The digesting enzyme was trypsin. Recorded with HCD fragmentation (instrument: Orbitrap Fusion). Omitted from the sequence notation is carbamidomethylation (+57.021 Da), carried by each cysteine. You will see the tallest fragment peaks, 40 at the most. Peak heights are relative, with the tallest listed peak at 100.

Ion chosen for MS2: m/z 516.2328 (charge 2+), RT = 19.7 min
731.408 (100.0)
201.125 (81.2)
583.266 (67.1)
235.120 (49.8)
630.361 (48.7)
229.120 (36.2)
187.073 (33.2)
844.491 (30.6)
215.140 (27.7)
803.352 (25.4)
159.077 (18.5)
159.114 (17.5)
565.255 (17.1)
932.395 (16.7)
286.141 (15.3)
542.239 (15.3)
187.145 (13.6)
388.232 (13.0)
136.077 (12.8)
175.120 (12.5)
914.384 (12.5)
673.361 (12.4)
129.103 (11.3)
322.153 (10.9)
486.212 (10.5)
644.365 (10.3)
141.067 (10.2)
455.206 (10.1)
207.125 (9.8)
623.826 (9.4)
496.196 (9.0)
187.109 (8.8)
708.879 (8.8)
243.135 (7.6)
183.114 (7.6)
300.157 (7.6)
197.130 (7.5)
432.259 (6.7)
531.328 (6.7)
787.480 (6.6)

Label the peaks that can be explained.
136.08 immonium Y, 201.13 a2, 229.12 b2, 286.14 b3, 322.15 internal PHS, 455.21 internal GYPH, 486.21 y4, 565.26 y5-H2O, 583.27 y5, 803.35 y7, 914.38 y8-H2O, 932.40 y8

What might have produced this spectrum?
VEGYPHSWG [confident, 99%]

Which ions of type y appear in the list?
y4, y5, y7 and y8.